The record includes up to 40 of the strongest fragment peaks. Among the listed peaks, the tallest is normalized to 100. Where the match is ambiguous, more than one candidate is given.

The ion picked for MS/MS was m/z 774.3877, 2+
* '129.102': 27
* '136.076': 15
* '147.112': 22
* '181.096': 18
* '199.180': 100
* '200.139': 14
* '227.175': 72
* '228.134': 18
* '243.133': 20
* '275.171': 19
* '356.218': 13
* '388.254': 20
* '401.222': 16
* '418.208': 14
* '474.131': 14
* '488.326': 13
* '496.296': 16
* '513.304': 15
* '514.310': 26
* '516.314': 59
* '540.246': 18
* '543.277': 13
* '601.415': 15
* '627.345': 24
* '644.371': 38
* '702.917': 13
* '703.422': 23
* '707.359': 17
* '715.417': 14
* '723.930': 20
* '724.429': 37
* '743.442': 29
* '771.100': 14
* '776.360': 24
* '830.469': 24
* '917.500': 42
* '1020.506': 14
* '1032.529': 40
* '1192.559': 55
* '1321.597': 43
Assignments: 147.112 (y1) | 275.171 (y2) | 388.254 (y3) | 516.314 (y5) | 644.371 (y6) | 743.442 (y7) | 830.469 (y8) | 917.500 (y9) | 1032.529 (y10) | 1192.559 (y11) | 1321.597 (y12) | 227.175 (b2) | 356.218 (b3) | 129.102 (y1-H2O) | 627.345 (y6-NH3) | 199.180 (a2) | 200.139 (int(VQ-CO)) | 228.134 (int(VQ)) | 243.133 (int(LE))
First choice: LLEC(cam)DSSVQGALQK, secure, 99%
Mods: carbamidomethylation on C4
Formula: C64H110N18O24S
Precursor mass error: -3.4 ppm
Explained intensity: 65%
Organism: Homo sapiens
Residues the ladder does not order: G10-A11

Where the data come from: The sample under study is from Homo sapiens. The sample: strain: K562; treatment: none (nuclear proteome); extract: nuclear extract, FASP digest; method: label-free, UPS2 spike-in. How were the ions fragmented? By HCD.